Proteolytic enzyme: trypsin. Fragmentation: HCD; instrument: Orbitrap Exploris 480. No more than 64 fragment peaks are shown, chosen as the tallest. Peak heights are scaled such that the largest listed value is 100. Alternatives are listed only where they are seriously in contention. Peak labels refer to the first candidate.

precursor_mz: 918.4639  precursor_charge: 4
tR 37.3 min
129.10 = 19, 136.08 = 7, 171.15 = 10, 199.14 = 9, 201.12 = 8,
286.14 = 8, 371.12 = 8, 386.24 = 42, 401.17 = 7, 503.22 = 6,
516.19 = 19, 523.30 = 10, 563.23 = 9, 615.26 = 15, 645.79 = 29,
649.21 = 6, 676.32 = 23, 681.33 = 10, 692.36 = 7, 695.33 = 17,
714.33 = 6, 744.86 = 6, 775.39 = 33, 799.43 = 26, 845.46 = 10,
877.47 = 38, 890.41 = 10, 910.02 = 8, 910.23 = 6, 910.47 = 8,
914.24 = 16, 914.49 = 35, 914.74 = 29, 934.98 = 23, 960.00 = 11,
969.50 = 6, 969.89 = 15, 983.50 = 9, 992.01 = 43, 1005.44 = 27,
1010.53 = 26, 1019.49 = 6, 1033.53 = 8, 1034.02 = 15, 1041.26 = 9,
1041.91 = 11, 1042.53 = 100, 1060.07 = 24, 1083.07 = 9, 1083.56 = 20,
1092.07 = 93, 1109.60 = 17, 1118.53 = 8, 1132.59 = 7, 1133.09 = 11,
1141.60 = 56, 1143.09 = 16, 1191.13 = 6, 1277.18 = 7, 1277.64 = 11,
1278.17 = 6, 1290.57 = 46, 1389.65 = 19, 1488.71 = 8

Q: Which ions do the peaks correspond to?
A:
1042.53: y19++
1092.07: y20++
1141.60: y21++
1290.57: b12+
992.01: y18++
386.24: y4+
877.47: y16++
775.39: b7+
645.79: b12++
1005.44: b9+
1010.53: y19-CH4SO++
799.43: y14++
1060.07: y20-CH4SO++
934.98: y17++
676.32: b6+
1083.56: y20-NH3++
1389.65: b13+
129.10: y1-H2O+
1109.60: y21-CH4SO++
695.33: b13++
1034.02: y19-NH3++
960.00: y18-CH4SO++
1133.09: y21-NH3++
523.30: y5+
890.41: b8+
171.15: int. VV-CO
983.50: y18-NH3++
199.14: int. VV
1083.07: y20-H2O++
563.23: b5+
1118.53: b10+
1488.71: b14+
1033.53: y19-H2O++
201.12: y2-NH3+
286.14: int. DLG
401.17: int. DDLG
692.36: y12++
1132.59: y21-H2O++
1191.13: y22++
744.86: b14++
503.22: b9++

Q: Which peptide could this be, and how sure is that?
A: GMDKMLVDDLGDVVVTNDGVTILREM[Oxidation]SVEHPAAK
Assignment confidence: 99%
Alternatives: -

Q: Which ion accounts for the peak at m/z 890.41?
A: m/z 890.41 is identified as b8+, representing the first 8 residues (GMDKMLVD), charge 1+.

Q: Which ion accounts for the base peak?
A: Peak m/z 1042.53 -> y19++: the last 19 residues (TNDGVTILREMSVEHPAAK), charge 2+.

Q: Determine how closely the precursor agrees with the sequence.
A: We calculate m/z 918.4586, so the error is +5.8 ppm.